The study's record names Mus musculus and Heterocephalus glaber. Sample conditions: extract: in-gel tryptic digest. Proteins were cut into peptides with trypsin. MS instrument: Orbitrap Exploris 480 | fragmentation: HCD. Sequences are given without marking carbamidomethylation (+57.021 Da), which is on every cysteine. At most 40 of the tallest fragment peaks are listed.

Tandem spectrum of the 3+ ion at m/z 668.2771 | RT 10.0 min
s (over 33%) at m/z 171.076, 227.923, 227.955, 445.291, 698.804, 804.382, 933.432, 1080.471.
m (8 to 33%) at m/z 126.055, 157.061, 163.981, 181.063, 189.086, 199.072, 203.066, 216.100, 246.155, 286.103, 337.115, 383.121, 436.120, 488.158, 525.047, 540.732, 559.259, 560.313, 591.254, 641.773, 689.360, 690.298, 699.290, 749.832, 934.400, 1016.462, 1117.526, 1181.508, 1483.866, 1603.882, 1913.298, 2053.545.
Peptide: ESSDSTNTTM(ox)EDEDAKAR (confidence 0.99)
Mods: oxidation on M10
Molecular formula: C75H123N23O39S
Precursor mass error: +1.3 ppm
Explained intensity: 53%
Source protein: calcium/calmodulin-dependent protein kinase (CAMK2B, A0A0P6JUM5)
Protein positions: 393-410
Organism: Heterocephalus glaber
Neutral mass: 2001.809 Da
Peak identities: 933.43: y8 | 804.38: y7 | 445.29: y4 | 698.80: y12 2+ | 1080.47: y9 | 189.09: a2 | 689.36: y6 | 1181.51: y10 | 199.07: b2-H2O | 560.31: y5 | 1016.46: y9-CH4SO | 591.25: y10 2+ | 540.73: y9 2+ | 203.07: int. SD | 690.30: y12-NH3 2+ | 641.77: y11 2+ | 286.10: b3-H2O | 559.26: y10-CH4SO 2+ | 246.16: y2 | 488.16: b5-H2O